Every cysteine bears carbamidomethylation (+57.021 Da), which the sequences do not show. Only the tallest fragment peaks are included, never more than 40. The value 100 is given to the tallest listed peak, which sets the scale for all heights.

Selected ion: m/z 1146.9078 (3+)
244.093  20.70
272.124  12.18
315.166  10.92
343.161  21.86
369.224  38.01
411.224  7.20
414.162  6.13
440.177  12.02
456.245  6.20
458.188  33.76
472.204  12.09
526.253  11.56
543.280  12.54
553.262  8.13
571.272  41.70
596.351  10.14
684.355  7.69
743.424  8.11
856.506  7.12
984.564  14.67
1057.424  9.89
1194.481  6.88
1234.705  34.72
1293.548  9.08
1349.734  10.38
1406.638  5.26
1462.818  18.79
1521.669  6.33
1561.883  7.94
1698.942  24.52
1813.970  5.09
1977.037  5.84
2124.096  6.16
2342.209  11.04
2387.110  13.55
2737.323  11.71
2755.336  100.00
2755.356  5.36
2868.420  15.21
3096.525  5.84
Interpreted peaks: y3+ +PPR 369.224, y6+ +GAV 596.351, y7+ +F 743.424, y8+ +L 856.506, y9+ +Q 984.564, y11+ +HI 1234.705, y12+ +D 1349.734, y13+ +L 1462.818, y14+ +V 1561.883, y15+ +H 1698.942, y16+ +D 1813.970, y17+ +Y 1977.037, y18+ +F 2124.096, y20+ +FA 2342.209, y24+ 2755.356, b3+ +DAG 244.093, b4+ +V 343.161, b5+ +D 458.188, b6+ +I 571.272, b7+ +I 684.355, b5-H2O+ 440.177, b6-H2O+ 553.262, a4+ 315.166, a6+ 543.280, internal GVD 272.124, internal PSND 414.162
Assignment: DAGVDIIPSNDFAFYDHVLDHIQLFGAVPPR
Assignment confidence: high, 99%
Close rivals: none found
Mods: none | Chemical formula: C159H232N40O46 | Error: -0.8 ppm | Bond coverage: 19 of 30 | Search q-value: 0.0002 | Source protein: 5-methyltetrahydropteroyltriglutamate--homocysteine S-methyltransferase (BJF96_g7492, A0A2J8FR33) | Protein positions: 52-82 | Species: Verticillium dahliae | Measured neutral mass: 3437.702 Da

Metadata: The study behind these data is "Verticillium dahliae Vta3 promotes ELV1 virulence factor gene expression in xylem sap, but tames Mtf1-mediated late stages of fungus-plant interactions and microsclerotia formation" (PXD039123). Origin (species): Verticillium dahliae JR2. Mycelium grown 5 days in potato dextrose medium; protein extraction, GFP-Trap agarose pull-down, chloroform-methanol extraction, trypsin digest with RapiGest, StageTip cleanup; nanoLC-MS/MS on Q Exactive HF (HCD), MaxQuant/Perseus label-free analysis. Sample conditions: strain: JR2; material: mycelium; medium: potato dextrose medium; time: 5 days growth; extract: GFP-Trap pull-down eluate. Proteins were digested with trypsin. Spectra from Q Exactive HF. Processing: isotope clusters collapsed and converted to charge 1; other peaks left as measured.